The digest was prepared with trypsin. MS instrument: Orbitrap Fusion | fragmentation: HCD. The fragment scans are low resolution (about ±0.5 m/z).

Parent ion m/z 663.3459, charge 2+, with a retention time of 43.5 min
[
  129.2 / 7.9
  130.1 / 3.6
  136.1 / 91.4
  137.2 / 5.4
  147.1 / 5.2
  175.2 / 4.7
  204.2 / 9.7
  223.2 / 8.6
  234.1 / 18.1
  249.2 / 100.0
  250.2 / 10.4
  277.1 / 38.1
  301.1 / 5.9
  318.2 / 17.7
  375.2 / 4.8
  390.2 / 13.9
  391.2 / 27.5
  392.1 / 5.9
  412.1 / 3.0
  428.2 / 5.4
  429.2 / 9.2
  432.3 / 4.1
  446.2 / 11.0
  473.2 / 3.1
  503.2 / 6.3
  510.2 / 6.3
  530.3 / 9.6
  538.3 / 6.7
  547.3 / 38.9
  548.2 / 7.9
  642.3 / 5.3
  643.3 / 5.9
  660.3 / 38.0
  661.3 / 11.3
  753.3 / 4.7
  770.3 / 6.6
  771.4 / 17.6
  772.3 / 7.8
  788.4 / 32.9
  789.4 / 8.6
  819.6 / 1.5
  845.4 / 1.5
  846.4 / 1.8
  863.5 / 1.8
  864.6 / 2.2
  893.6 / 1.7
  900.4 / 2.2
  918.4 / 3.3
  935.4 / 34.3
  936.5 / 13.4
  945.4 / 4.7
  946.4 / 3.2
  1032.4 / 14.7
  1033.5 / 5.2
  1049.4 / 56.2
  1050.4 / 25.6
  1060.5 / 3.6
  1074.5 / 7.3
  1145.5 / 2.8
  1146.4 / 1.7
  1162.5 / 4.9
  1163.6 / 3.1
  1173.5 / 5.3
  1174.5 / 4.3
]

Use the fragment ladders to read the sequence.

The precursor ion at m/z 663.3459 carries charge 2+, so its neutral mass is 1324.677 Da.

Here is the y series, read from the C-terminus and starting from water plus a proton (19.018):
y1 147.1: +128.1 = K/Q
y2 204.2: +57.1 = G
y3 318.2: +114.0 = N
y4 446.2: +128.0 = K/Q
y5 547.3: +101.1 = T
y6 660.3: +113.0 = L/I
y7 788.4: +128.1 = K/Q
y8 935.4: +147.0 = F
y9 1049.4: +114.0 = N
Beyond the last y ion, up to the whole peptide (MH+): 276.3 = possibly E + F, or E + M(+15.99), or L/I + Y (order not shown)

b-ion series, N-terminus onward, starting at 1.007 (a proton):
b2 277.1: +276.1 = possibly E + F, or E + M(+15.99), or L/I + Y (order not shown)
b3 391.2: +114.1 = N
b4 538.3: +147.1 = F

That gives [276.1]NF(K/Q)LT(K/Q)NG(K/Q); these steps do not settle the rest. I and L are not distinguished.

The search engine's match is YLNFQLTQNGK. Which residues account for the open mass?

276.1 = YL (calculated 276.147)
Total: 1324.678 Da calculated, 1324.677 Da from the precursor.

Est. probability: 0.99
Peak annotations: 147.1 [y1], 204.2 [y2], 318.2 [y3], 446.2 [y4], 547.3 [y5], 660.3 [y6], 788.4 [y7], 935.4 [y8], 1049.4 [y9], 277.1 [b2], 391.2 [b3], 538.3 [b4], 129.2 [y1-H2O], 301.1 [y3-NH3], 428.2 [y4-H2O], 429.2 [y4-NH3], 530.3 [y5-NH3], 642.3 [y6-H2O], 643.3 [y6-NH3], 770.3 [y7-H2O], 771.4 [y7-NH3], 918.4 [y8-NH3], 1032.4 [y9-NH3], 249.2 [a2], 510.2 [a4], 392.1 [b3 13C], 548.2 [y5 13C], 661.3 [y6 13C], 772.3 [y7-NH3 13C], 789.4 [y7 13C], 936.5 [y8 13C], 1033.5 [y9-NH3 13C], 1050.4 [y9 13C]